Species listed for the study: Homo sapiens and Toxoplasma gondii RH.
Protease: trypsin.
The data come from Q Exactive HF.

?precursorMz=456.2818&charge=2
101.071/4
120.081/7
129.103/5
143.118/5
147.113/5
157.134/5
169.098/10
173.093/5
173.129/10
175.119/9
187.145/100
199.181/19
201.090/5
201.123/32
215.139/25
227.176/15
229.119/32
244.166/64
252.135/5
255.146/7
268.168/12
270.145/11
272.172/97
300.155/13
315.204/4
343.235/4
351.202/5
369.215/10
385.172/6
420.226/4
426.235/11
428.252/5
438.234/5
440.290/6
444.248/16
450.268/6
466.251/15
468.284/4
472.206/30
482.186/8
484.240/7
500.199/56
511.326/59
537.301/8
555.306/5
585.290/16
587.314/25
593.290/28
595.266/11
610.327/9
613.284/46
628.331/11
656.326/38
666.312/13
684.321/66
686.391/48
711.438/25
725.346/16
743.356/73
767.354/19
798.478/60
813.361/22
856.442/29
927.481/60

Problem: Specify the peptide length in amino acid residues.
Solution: 9 amino acid residues.

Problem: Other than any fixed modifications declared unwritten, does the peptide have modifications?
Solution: No.

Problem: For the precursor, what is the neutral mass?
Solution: The calculation (m/z − 1.00728) × 2 returns 910.549 Da.

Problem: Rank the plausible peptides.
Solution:
1) LSSLPAVPK | high

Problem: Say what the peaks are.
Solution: y1-H2O 129.103 | y1 147.113 | a2 173.129 | b2 201.123 | y2 244.166 | b3-H2O 270.145 | y3 343.235 | y5 511.326 | y7 711.438 | y8 798.478